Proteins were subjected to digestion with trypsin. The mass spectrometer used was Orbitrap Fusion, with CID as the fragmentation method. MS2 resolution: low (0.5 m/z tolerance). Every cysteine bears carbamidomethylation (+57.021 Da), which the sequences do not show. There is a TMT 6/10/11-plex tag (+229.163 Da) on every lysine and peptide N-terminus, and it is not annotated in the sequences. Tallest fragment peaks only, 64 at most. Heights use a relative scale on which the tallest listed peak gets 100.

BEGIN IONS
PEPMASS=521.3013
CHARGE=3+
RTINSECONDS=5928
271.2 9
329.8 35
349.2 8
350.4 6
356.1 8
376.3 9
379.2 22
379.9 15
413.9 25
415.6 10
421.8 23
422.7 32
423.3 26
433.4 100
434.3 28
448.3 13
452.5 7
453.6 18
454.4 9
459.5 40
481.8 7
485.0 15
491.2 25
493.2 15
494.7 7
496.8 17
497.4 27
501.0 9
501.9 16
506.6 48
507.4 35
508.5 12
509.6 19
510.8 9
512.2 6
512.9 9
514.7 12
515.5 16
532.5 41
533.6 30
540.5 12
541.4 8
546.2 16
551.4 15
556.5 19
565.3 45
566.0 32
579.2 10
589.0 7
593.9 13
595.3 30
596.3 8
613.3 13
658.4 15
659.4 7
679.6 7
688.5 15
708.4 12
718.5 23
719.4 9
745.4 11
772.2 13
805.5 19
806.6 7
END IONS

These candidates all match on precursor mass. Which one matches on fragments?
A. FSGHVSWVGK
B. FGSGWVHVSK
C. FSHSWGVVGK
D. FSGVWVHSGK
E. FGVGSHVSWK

A, namely FSGHVSWVGK.

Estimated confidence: 99%
Peak identities:
- b4++, 329.8
- y1, 376.3
- b6++, 422.7
- y2, 433.4
- y2 iso1, 434.3
- y3, 532.5
- b8++, 565.3
- b4, 658.4
- b4 iso1, 659.4
- y4, 718.5
- y4 iso1, 719.4
- y5, 805.5
- y5 iso1, 806.6